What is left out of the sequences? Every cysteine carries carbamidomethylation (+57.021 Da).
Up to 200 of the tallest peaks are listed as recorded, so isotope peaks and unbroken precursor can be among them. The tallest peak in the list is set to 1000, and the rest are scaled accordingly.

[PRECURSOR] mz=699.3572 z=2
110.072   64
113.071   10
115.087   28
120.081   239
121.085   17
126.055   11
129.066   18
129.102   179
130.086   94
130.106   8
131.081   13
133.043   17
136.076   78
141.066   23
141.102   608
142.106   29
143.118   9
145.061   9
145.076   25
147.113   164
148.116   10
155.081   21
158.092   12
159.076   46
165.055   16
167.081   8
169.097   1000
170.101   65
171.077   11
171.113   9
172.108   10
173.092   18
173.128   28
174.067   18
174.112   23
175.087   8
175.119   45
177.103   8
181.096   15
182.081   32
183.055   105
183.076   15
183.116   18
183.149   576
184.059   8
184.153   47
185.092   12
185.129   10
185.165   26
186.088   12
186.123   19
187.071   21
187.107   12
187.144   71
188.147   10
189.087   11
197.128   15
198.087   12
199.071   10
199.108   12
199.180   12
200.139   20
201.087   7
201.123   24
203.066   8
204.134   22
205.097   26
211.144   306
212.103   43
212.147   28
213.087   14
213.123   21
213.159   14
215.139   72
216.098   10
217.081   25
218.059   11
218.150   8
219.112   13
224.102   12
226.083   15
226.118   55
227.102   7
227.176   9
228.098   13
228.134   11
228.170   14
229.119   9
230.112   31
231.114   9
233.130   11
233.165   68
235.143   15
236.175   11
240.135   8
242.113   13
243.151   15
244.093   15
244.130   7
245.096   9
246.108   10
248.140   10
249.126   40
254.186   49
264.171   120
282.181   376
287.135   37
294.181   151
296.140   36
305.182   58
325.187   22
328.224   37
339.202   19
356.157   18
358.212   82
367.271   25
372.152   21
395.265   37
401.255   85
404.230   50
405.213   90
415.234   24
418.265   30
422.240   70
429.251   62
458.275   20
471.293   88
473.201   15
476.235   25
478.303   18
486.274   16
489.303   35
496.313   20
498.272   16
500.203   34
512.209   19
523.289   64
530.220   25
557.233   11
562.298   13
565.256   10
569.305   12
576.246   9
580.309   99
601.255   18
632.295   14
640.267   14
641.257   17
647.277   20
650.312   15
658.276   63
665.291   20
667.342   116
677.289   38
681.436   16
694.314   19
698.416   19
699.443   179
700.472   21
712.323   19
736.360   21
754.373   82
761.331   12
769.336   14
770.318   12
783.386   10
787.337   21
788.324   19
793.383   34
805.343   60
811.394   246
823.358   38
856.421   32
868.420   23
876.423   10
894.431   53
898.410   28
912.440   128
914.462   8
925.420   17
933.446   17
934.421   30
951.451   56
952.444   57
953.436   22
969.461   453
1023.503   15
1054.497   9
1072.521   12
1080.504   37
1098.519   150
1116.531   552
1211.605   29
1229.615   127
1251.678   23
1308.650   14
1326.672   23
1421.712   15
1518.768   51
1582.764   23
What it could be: {"APIFGTGSSGTQFK": "99%"}
Modified residues: none | Chemical formula: C63H96N16O20 | Calculated monoisotopic mass: 1396.6987 Da | Precursor mass error: +0.8 ppm | Explained intensity: 69% | Residues the ladder does not order: none
Fragment annotation: 147.113 [y1], 294.181 [y2], 422.240 [y3], 523.289 [y4], 580.309 [y5], 667.342 [y6], 754.373 [y7], 811.394 [y8], 912.440 [y9], 969.461 [y10], 1116.531 [y11], 1229.615 [y12], 1326.672 [y13], 169.097 [b2], 282.181 [b3], 429.251 [b4], 486.274 [b5], 129.102 [y1-H2O], 130.086 [y1-NH3], 404.230 [y3-H2O], 405.213 [y3-NH3], 562.298 [y5-H2O], 650.312 [y6-NH3], 736.360 [y7-H2O], 793.383 [y8-H2O], 894.431 [y9-H2O], 951.451 [y10-H2O], 952.444 [y10-NH3], 1098.519 [y11-H2O], 1211.605 [y12-H2O], 1308.650 [y13-H2O], 264.171 [b3-H2O], 569.305 [b6-H2O], 141.102 [a2], 254.186 [a3], 401.255 [a4], 458.275 [a5], 131.081 [GT-CO internal], 141.066 [GT-H2O internal], 145.061 [GS internal], 159.076 [GT internal], 177.103 [FG-CO internal], 183.149 [PI-CO internal], 198.087 [GTG-H2O internal], 205.097 [FG internal], 211.144 [PI internal], 212.103 [TQ-H2O internal], 216.098 [GTG internal], 228.098 [TGS-H2O internal], 230.112 [TQ internal], 246.108 [TGS internal], 287.135 [GTQ internal], 358.212 [PIF internal], 415.234 [PIFG internal], 120.081 [imm. F], 121.085 [imm. F+i], 130.106 [y1-H2O+i], 142.106 [a2+i], 148.116 [y1+i], 170.101 [b2+i], 184.153 [PI-CO internal+i], 212.147 [PI internal+i], 231.114 [TQ internal+i]

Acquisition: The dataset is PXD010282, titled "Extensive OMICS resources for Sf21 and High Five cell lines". Species in the dataset: Spodoptera frugiperda and Trichoplusia ni. Sample conditions: strain: Sf21; material: cells; extract: tryptic peptides, high pH reversed-phase prefractionated; method: MaxQuant Andromeda peak list, HCD FTMS. The peptides result from digestion with trypsin. These are deconvoluted peaks, so an ion of higher charge, the precursor included, can appear at its 1+ m/z.